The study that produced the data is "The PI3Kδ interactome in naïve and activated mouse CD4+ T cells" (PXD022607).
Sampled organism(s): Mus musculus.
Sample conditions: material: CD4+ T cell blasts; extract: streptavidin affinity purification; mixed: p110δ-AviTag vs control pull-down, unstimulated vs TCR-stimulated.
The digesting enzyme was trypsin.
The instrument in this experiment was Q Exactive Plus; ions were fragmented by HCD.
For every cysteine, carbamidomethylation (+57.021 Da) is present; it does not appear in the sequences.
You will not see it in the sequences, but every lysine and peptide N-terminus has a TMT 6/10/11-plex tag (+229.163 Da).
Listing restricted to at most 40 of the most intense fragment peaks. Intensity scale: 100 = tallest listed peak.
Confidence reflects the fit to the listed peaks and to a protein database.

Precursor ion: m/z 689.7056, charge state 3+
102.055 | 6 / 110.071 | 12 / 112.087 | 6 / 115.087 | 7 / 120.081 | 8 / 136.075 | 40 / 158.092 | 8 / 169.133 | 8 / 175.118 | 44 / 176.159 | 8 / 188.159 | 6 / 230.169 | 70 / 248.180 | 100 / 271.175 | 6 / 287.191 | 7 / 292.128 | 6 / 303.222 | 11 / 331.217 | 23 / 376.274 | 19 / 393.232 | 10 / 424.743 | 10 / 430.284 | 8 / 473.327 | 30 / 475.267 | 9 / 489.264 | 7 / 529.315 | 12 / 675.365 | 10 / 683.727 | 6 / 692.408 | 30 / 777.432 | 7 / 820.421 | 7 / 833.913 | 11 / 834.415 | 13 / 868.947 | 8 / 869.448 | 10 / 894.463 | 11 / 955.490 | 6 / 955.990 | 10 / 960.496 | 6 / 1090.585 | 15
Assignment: TPTYREPVSDYQILR - secure, 99%
Theoretical neutral mass: 2066.0999 Da | Precursor mass error: -2.4 ppm | Explained intensity: 56% | Cleavages seen: 9 of 14 | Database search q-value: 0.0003 | Protein: Transcription initiation factor TFIID subunit 8 (Taf8, Q9EQH4) | Organism: Mus musculus | Residues the ladder does not order: Y4-R5, P7-V8, S9-D10, Y11-Q12
Fragment annotation: imm E at 102.055, imm R-NH3 at 112.087, imm Y at 136.075, y1-NH3 at 158.092, y1 at 175.118, whole tag at 230.169, y2-NH3 at 271.175, a1 at 303.222, b1 at 331.217, b5²⁺ at 424.743, b6²⁺ at 489.264, b3 at 529.315, y5 at 692.408, y13²⁺ at 820.421, b12²⁺ at 833.913, b12²⁺ iso1 at 834.415, y14²⁺ at 868.947, y14²⁺ iso1 at 869.448, y7 at 894.463, b6-NH3 at 960.496, y9 at 1090.585